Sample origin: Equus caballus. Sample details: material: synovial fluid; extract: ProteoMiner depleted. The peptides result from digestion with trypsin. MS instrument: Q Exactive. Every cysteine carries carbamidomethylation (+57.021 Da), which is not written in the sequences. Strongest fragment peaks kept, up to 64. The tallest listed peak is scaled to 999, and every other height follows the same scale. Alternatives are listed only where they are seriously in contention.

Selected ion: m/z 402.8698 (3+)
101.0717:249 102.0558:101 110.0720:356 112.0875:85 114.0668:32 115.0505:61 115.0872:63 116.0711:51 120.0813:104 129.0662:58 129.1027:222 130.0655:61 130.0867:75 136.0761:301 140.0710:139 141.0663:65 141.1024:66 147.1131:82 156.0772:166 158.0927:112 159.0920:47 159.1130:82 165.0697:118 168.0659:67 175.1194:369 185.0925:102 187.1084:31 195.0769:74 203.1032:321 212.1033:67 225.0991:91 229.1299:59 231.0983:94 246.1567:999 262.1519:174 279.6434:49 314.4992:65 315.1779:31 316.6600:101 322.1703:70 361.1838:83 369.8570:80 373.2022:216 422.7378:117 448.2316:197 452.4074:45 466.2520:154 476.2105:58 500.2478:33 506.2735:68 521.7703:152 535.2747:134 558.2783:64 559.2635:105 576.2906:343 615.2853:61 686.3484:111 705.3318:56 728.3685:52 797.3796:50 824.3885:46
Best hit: M(ox)QSVLRDN(deam)AR [99%]
Modifications: oxidation on M1 and deamidation on N8
Precursor error: +4.4 ppm
Source protein: Apolipoprotein A-IV (APOA4, F6RZ27)
Order not fixed by the main ion series: M1-Q2
Labelled peaks:
y1 175.1194
y2 246.1567
y3 361.1838
y4 476.2105
y5(2+) 316.6600
y6(2+) 373.2022
y7(2+) 422.7378
y8(2+) 466.2520
y1-NH3 158.0927
y2-NH3 229.1299
y5-NH3 615.2853
y6-NH3 728.3685
y9-NH3(2+) 521.7703
b2-CH4SO 212.1033
LRDN(deam) internal 500.2478
imm Q 101.0717
imm R-NH3 112.0875